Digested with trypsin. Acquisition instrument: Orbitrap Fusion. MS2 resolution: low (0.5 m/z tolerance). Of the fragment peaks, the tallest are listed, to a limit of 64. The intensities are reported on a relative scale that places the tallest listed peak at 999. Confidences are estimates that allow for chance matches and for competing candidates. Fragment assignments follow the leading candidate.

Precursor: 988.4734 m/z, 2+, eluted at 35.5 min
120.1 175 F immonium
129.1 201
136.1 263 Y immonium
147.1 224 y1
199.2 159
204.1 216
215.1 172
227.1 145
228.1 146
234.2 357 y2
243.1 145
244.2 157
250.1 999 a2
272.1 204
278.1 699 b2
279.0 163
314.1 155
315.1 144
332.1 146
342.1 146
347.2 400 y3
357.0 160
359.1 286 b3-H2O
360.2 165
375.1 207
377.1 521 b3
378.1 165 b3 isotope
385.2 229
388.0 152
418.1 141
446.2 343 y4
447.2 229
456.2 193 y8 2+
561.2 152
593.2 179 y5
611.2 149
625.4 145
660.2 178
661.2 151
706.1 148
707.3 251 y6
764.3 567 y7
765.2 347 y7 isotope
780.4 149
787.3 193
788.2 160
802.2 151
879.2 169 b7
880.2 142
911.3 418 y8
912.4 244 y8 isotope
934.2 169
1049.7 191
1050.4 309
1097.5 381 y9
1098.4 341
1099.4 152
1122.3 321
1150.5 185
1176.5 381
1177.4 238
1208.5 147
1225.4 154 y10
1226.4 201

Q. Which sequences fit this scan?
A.
* NYVDC[Carbamidomethyl]VQWFGNFVLSK (confidence 99%)

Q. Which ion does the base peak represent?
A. m/z 250.1: a2, the first 2 residues (NY), charge 1+, minus CO.

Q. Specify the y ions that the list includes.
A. y1, y2, y3, y4, y5, y6, y7, y8, y9 and y10.